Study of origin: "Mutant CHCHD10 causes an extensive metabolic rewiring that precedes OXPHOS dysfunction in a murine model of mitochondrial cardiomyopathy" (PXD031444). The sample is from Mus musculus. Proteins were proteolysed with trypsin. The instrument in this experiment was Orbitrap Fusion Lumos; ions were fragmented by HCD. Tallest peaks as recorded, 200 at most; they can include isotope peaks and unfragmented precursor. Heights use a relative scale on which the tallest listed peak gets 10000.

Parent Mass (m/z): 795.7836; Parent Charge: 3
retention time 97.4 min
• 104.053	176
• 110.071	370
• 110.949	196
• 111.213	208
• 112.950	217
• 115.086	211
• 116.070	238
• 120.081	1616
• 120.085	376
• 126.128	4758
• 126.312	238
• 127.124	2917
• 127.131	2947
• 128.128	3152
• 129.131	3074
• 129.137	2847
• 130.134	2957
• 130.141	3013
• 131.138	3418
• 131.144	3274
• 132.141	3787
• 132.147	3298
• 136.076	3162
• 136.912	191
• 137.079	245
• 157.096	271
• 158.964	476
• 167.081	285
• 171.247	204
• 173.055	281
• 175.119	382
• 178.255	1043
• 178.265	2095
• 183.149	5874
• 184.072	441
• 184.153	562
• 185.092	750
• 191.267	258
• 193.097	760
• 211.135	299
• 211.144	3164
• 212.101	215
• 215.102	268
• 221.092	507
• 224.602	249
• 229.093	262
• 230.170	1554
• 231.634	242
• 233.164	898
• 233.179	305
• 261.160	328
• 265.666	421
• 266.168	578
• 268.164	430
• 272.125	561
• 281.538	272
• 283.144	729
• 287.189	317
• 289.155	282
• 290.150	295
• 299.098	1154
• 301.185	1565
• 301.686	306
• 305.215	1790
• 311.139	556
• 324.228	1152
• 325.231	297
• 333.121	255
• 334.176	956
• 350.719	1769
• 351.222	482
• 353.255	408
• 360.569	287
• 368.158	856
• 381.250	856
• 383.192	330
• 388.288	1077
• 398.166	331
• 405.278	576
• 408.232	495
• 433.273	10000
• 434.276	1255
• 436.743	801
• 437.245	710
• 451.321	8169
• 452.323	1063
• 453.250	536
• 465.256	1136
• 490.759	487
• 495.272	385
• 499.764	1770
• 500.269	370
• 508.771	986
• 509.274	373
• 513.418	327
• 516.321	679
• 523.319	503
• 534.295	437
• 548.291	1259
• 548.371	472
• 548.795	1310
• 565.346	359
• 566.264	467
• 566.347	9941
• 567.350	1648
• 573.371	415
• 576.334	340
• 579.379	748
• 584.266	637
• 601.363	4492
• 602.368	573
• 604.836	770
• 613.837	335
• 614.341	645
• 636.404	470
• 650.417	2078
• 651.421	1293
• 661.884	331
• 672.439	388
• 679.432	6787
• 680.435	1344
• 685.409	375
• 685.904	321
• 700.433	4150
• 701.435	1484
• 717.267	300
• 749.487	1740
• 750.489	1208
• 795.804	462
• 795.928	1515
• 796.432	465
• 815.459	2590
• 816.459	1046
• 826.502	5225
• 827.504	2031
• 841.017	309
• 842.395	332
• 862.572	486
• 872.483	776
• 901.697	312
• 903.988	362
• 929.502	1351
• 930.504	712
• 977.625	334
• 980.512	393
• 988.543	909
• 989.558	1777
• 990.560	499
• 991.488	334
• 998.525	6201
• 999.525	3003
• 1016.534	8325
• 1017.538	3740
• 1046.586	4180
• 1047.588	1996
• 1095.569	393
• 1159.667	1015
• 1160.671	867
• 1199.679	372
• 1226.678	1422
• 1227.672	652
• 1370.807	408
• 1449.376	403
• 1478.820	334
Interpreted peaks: 433.27 b1; 566.35 y2; 1016.53 b8; 451.32 y1; 679.43 y3; 998.53 b8-H2O; 183.15 internal-PI-CO; 826.50 y4; 126.13 tag reporter; 601.36 b3; 1046.59 y6; 700.43 b4; 132.14 tag reporter; 1017.54 b8 M+1; 131.14 tag reporter; 132.15 tag reporter; 131.14 tag reporter; 211.14 internal-PI; 136.08 Y immonium; 128.13 tag reporter; 129.13 tag reporter; 130.14 tag reporter; 999.53 b8-H2O M+1; 130.13 tag reporter; 127.13 tag reporter; 127.12 tag reporter; 129.14 tag reporter; 815.46 b5; 827.50 y4 M+1; 1047.59 y6 M+1; 305.22 whole tag; 989.56 y5; 567.35 y2 M+1; 120.08 F immonium; 701.44 b4 M+1; 1226.68 b10; 929.50 b7; 680.44 y3 M+1; 434.28 b1 M+1; 324.23 internal-PIL; 452.32 y1 M+1; 816.46 b5 M+1; 1159.67 y7; 334.18 internal-LGY; 988.54 a8; 233.16 internal-FI-CO; 1160.67 y7 M+1; 368.16 internal-GYF; 381.25 internal-PILG; 872.48 b6; 193.10 internal-GY-CO; 185.09 internal-SP; 283.14 internal-YF-CO; 930.50 b7 M+1; 1227.67 b10 M+1; 405.28 a1; 602.37 b3 M+1; 184.15 internal-PI-CO M+1; 272.13 internal-VDG; 311.14 internal-YF; 221.09 internal-GY; 990.56 y5 M+1; 268.16 internal-PAV; 573.37 a3; 1095.57 b9-H2O; 672.44 a4; 685.41 y9++; 383.19 internal-PAVD; 261.16 internal-FI; 685.90 y9++ M+1; 325.23 internal-PIL M+1; 167.08 internal-SP-H2O; 173.06 internal-DG; 157.10 internal-SP-CO; 215.10 internal-VD; 137.08 Y immonium M+1
Best candidate: [TMTpro]-QPAVDGGSPILGYFIDK[TMTpro]
Confidence: confident
Molecular formula: C98[13C]14H175N21[15N]4O31; Mass error: +2.2 ppm; Cleavages seen: 14 of 16; From protein: Myomesin-1 (Myom1, Q62234); Position in protein: 512-528; Protein's organism: Mus musculus; Precursor neutral mass: 2384.329 Da; Residues whose order the peaks leave open: P2-A3, P9-I10